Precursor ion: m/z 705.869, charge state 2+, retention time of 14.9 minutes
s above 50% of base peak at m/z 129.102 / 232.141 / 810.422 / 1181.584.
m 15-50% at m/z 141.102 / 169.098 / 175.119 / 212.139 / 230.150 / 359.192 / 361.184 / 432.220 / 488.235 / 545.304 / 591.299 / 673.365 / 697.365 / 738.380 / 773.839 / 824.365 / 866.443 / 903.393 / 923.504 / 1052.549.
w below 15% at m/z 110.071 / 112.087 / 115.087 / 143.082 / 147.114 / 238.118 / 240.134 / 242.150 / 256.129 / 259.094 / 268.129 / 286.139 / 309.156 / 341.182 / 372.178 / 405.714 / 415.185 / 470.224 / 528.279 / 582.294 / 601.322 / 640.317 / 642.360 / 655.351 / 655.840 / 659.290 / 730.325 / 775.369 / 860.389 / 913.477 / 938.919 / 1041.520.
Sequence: TKEEIHQLAEGR [0.99]
Elemental formula: C59H99N19O21; Theoretical neutral mass: 1409.7263 Da; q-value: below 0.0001; Measured neutral mass: 1409.723 Da; Order not shown by the fragments: none
Peaks accounted for: y1 +R 175.119, y2 +G 232.141, y3 +E 361.184, y4 +A 432.220, y5 +L 545.304, y6 +Q 673.365, y7 +H 810.422, y7++ 405.714, y8 +I 923.504, y9 +E 1052.549, y10 +E 1181.584, y10++ 591.299, y11++ +K 655.351, b2 +TK 230.150, b3 +E 359.192, b4 +E 488.235, b5 +I 601.322, b6 +H 738.380, b7 +Q 866.443, y5-NH3 528.279, y10-H2O++ 582.294, b2-H2O 212.139, b3-H2O 341.182, b4-H2O 470.224, precursor-NH3++ 697.365, internal QL 242.150, internal EE 259.094, internal EEI 372.178, imm H 110.071, imm R-NH3 112.087

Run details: The sample comes from Myxococcus xanthus DK 1622. Recorded for this sample: strain: DK1622 derivative. Proteolysis: trypsin. Tandem mass spectra were obtained on Q Exactive.